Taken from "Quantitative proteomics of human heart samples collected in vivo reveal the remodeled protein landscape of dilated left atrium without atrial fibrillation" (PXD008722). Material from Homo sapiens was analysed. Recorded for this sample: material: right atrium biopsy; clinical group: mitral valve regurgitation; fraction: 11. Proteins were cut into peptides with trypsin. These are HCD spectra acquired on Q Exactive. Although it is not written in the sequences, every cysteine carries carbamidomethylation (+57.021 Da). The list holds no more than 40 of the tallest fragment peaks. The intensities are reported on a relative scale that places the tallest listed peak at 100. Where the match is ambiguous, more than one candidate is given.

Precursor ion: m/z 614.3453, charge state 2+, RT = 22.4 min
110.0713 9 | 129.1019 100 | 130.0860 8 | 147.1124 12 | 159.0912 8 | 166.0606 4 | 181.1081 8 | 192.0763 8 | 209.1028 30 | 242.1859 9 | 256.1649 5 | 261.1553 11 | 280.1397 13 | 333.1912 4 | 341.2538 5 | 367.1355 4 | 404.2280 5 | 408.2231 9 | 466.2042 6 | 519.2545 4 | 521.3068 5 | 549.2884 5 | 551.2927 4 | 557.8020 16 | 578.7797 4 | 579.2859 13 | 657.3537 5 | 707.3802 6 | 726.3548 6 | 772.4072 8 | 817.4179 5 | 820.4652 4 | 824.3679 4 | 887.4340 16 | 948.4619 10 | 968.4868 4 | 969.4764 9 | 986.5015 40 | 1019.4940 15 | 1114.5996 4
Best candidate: IKVDNHLFNK
Chance of being right: 99%
Calculated mass: 1226.6772 Da
Error: -0.9 ppm
Bond coverage: 8 of 9
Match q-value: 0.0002
Neutral mass: 1226.676 Da
Explained peaks:
110.0713 9 immonium H | 129.1019 100 y1-H2O | 130.0860 8 y1-NH3 | 147.1124 12 y1 | 159.0912 8 n/a | 166.0606 4 n/a | 181.1081 8 n/a | 192.0763 8 n/a | 209.1028 30 n/a | 242.1859 9 b2 | 256.1649 5 n/a | 261.1553 11 y2 | 280.1397 13 n/a | 333.1912 4 n/a | 341.2538 5 b3 | 367.1355 4 internal DNH | 404.2280 5 n/a | 408.2231 9 y3 | 466.2042 6 internal VDNH | 519.2545 4 n/a | 521.3068 5 y4 | 549.2884 5 y9-NH3²⁺ | 551.2927 4 n/a | 557.8020 16 y9²⁺ | 578.7797 4 n/a | 579.2859 13 n/a | 657.3537 5 n/a | 707.3802 6 b6 | 726.3548 6 n/a | 772.4072 8 y6 | 817.4179 5 n/a | 820.4652 4 b7 | 824.3679 4 n/a | 887.4340 16 y7 | 948.4619 10 n/a | 968.4868 4 y8-H2O | 969.4764 9 y8-NH3 | 986.5015 40 y8 | 1019.4940 15 n/a | 1114.5996 4 y9
Looks chimeric with: AHAMAQVDAWK (2+, m/z 614.30): b2 209.1028, b3 280.1397, y2 333.1912, y3 404.2280, y4 519.2545, y7 817.4179, b8 824.3679, y8 948.4619, y9 1019.4940